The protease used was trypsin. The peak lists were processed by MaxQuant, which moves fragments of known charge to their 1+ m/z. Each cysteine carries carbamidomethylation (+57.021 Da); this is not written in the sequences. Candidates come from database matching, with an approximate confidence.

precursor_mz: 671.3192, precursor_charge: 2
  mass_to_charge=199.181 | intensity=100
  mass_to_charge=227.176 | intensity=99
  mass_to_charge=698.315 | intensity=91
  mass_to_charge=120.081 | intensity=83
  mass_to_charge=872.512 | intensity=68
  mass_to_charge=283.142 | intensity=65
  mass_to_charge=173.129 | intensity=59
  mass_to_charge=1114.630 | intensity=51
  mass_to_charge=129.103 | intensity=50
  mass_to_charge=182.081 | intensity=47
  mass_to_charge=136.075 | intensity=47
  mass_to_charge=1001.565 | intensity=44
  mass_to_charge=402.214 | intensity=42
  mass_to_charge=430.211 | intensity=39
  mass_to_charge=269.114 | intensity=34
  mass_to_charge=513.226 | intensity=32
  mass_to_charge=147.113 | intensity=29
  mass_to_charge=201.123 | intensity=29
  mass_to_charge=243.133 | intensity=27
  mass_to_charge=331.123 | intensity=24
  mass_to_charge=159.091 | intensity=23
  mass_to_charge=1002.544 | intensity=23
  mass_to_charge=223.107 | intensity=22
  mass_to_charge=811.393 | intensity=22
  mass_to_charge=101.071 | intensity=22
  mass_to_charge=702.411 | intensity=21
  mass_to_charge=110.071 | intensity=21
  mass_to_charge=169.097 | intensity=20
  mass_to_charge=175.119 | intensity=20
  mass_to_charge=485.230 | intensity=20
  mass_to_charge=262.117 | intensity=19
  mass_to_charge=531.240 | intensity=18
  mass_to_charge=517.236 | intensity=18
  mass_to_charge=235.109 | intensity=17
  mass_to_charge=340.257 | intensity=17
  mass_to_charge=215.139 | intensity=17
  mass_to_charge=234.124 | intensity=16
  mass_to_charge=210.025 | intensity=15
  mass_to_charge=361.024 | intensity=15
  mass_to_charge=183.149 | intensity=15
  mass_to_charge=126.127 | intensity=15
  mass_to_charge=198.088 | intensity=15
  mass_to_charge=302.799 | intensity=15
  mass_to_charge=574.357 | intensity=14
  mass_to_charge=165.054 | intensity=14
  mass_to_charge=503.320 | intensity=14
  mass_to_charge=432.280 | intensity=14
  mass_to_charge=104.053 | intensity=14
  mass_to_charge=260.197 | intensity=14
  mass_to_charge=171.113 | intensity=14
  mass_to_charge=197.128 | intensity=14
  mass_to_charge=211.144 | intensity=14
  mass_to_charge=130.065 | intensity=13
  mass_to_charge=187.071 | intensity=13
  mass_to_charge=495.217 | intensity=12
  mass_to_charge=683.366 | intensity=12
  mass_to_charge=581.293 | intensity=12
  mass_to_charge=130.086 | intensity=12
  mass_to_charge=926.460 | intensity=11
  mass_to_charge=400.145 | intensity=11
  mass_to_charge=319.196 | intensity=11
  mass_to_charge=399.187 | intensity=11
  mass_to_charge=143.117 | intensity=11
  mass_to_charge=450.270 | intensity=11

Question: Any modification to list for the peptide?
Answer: Nope.

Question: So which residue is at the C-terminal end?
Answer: Tyrosine, Y.

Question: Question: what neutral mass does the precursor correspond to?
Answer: Result 1340.624 Da; calc: (m/z − 1.00728) × 2.

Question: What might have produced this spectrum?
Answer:
* GSADSILPANFSY (0.99)

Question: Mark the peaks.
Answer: 182.081 y1; 269.114 y2; 698.315 y6; 811.393 y7; 331.123 b4; 531.240 b6; 926.460 b10; 198.088 b3-H2O; 400.145 b5-H2O; 513.226 b6-H2O; 283.142 int PAN; 430.211 int PANF; 120.081 immonium F; 136.075 immonium Y